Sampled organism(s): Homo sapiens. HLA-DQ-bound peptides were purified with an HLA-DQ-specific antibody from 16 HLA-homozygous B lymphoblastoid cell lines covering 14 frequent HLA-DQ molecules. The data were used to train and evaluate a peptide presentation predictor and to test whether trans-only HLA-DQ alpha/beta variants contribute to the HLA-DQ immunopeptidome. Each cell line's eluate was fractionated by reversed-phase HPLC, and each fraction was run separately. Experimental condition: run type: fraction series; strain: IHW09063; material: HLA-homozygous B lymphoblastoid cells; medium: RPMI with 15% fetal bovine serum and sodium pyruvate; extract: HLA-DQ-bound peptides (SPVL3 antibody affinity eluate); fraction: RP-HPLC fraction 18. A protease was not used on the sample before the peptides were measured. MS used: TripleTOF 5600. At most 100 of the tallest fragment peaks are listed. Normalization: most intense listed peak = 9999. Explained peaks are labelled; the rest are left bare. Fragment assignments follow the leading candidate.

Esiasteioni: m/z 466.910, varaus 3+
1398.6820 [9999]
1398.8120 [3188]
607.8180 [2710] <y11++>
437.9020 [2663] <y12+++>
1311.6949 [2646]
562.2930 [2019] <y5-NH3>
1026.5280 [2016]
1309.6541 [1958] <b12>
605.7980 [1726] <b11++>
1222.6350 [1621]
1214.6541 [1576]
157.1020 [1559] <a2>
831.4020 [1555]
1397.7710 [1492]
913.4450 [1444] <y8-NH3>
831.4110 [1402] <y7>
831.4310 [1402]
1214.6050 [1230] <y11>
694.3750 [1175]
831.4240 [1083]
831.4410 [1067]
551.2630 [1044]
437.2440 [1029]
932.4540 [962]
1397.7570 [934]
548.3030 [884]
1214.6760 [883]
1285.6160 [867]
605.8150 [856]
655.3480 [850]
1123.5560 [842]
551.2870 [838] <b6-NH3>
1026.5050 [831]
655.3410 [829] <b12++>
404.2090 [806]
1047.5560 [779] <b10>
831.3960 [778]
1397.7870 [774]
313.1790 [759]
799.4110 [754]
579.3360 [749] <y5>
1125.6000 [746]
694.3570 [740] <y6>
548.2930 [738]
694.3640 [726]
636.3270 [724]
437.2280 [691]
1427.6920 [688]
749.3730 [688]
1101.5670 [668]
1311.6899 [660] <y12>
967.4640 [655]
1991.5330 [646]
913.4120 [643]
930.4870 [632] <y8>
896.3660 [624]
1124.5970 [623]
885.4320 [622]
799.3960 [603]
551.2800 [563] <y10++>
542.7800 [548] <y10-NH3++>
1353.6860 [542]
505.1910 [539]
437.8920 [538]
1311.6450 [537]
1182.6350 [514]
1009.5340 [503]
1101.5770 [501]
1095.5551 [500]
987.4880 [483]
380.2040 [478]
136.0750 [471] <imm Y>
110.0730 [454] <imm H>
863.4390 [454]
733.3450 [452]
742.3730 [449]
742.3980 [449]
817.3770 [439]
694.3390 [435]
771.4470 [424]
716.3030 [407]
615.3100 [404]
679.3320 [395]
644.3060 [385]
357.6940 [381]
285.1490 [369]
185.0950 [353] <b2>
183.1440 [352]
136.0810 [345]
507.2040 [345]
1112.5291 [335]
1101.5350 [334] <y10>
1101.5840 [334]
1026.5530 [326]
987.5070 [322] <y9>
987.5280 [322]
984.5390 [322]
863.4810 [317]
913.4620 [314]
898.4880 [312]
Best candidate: SPLNGVHDRAYVA
Estimated confidence: high
Modified residues: none
Elemental formula: C61H95N19O19
Monoisotopic mass: 1397.7052 Da
Matched intensity: 27%
Protein's organism: Homo sapiens
Measured neutral mass: 1397.708 Da